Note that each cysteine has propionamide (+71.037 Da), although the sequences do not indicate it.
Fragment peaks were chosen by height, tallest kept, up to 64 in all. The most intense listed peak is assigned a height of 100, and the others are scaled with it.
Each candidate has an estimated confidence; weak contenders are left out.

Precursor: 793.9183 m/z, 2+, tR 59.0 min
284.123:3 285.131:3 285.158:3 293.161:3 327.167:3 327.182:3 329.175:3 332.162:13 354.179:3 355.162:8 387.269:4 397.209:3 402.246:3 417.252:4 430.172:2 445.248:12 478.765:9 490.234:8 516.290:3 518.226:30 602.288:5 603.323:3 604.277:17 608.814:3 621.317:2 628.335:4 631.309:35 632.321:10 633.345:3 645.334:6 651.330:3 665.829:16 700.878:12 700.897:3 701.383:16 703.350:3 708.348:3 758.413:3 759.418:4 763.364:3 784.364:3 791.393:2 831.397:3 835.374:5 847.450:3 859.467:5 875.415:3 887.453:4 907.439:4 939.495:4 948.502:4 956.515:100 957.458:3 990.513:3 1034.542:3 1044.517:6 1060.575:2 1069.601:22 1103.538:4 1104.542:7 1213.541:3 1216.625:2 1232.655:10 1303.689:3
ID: ADPAYLPTQQDVLR
ID confidence: 99%
Mods: none | Elemental formula: C70H111N19O23 | Calculated monoisotopic mass: 1585.8100 Da | Precursor mass error: +7.6 ppm | Share of listed intensity explained: 58% | Backbone bonds with an ion: 9 of 13 | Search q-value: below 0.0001 | From protein: Guanine nucleotide-binding protein G(q) subunit alpha (GNAQ, P50148) | Protein positions: 168-181 | Termini: one end was not made by the enzyme
Assignments:
956.515: y8
631.309: b6
518.226: b5
1069.601: y9
701.383: y12^2 13C
332.162: internal-PAY
700.878: y12^2
1232.655: y10
478.765: y8^2
355.162: b4
859.467: y7
939.495: y8-NH3
387.269: y3
758.413: y6
284.123: b3
1303.689: y11
327.167: a4
957.458: b9

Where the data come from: Taxonomy: Homo sapiens. Conditions of this sample: material: cerebral cortex; clinical group: Alzheimer disease; extract: sarkosyl-insoluble fraction. Protein digestion was performed with trypsin. Tandem mass spectra were obtained on timsTOF Pro.